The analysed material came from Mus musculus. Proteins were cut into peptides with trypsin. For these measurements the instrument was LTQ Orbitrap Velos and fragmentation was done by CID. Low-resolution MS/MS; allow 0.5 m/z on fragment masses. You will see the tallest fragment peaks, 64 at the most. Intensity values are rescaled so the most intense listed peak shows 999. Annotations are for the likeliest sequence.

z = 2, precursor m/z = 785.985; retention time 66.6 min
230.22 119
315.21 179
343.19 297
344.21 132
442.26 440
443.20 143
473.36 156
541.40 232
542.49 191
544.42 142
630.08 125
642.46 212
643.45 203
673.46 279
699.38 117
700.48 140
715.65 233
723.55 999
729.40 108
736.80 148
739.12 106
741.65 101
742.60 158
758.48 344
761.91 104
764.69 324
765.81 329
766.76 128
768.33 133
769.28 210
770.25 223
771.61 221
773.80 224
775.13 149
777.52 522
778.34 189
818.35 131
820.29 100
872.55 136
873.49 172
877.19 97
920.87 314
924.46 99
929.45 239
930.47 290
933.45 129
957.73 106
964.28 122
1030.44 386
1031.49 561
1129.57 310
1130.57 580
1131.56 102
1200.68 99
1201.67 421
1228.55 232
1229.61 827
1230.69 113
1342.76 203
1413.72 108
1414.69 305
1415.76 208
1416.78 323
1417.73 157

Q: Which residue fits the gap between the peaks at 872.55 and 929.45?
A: The distance between the peaks is 56.90, which fits the residue mass of glycine (G), 57.02.

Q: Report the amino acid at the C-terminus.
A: R = arginine.

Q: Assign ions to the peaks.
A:
y7 872.55
y8 929.45
y9 1030.44
y10 1129.57
y11 1228.55
b1 343.19
b2 442.26
b3 541.40
b4 642.46
b5 699.38
b7 924.46
b9 1200.68
a1 315.21
b2 iso1 443.20

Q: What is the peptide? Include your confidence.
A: [TMT6plex]-LVVTGPQYLPVR (99%)

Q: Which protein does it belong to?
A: Mitochondrial proton/calcium exchanger protein (Letm1, Q9Z2I0), residues 94 to 105.

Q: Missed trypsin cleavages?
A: None were missed.